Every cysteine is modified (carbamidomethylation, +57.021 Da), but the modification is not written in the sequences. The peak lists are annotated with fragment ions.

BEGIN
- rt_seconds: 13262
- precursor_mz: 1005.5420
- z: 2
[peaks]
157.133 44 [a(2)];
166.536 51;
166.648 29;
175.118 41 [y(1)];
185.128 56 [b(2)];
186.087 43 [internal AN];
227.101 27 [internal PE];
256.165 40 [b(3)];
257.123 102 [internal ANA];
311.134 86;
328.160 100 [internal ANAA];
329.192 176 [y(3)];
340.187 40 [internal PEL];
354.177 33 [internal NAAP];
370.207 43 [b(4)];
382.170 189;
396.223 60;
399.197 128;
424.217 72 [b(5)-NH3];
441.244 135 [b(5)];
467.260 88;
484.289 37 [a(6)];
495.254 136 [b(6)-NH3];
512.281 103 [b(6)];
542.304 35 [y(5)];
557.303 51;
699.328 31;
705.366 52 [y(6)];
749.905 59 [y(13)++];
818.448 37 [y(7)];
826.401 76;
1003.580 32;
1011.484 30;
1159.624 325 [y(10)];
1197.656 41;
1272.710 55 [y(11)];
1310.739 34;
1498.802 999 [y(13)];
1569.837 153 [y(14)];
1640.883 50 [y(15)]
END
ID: AIANAAPELPLMLYNVPGR
Match confidence: secure
Formula: C91H148N24O25S
Theoretical neutral mass: 2009.0768 Da
Explained intensity: 76%
Cleavages seen: 12 of 18
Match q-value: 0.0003
Order not shown by the fragments: A1-I2, P7-E8, P10-M12, N15-V16, P17-G18

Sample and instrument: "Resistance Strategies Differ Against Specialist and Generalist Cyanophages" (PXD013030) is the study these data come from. Sample details: organism: Synechococcus; treatment: cyanophage infection. The proteins were cleaved with trypsin. Setup: Q Exactive, HCD.